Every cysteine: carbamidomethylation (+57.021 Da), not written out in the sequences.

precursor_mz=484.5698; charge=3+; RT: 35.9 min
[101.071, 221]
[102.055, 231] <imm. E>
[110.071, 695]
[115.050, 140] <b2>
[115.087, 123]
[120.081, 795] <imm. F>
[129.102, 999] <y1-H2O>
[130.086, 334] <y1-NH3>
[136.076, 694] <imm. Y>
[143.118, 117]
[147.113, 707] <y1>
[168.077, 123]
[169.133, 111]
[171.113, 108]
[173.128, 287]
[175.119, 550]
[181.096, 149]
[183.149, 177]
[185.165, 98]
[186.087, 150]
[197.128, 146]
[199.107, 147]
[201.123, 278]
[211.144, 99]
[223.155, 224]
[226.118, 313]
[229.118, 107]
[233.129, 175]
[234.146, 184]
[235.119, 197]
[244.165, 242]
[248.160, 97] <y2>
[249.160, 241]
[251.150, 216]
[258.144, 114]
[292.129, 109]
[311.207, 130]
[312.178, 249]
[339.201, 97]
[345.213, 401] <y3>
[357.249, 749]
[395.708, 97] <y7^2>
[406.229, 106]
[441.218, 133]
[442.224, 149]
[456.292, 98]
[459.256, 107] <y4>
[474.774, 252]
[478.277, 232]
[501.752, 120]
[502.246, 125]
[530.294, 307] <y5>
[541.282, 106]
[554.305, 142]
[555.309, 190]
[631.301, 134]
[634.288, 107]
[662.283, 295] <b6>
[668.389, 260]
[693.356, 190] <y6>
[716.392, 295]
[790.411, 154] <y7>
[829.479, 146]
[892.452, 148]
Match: GGN(+0.98)RFEPYANPTK - 90%
Modifications: deamidation on N3 | Chemical formula: C64H94N18O21 | Theoretical neutral mass: 1450.6841 Da | Share of listed intensity explained: 36% | Bond coverage: 8 of 12 | Organism: Homo sapiens | Precursor neutral mass: 1450.688 Da

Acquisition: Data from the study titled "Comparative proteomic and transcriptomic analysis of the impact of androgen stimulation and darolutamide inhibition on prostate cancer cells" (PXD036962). Origin (species): Homo sapiens. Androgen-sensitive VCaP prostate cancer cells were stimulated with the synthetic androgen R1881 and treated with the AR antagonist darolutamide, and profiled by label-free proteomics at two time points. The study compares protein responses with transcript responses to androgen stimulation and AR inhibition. Experimental condition: strain: VCaP; material: prostate cancer cell line. The sample was digested using trypsin. These are HCD spectra acquired on Q Exactive Plus.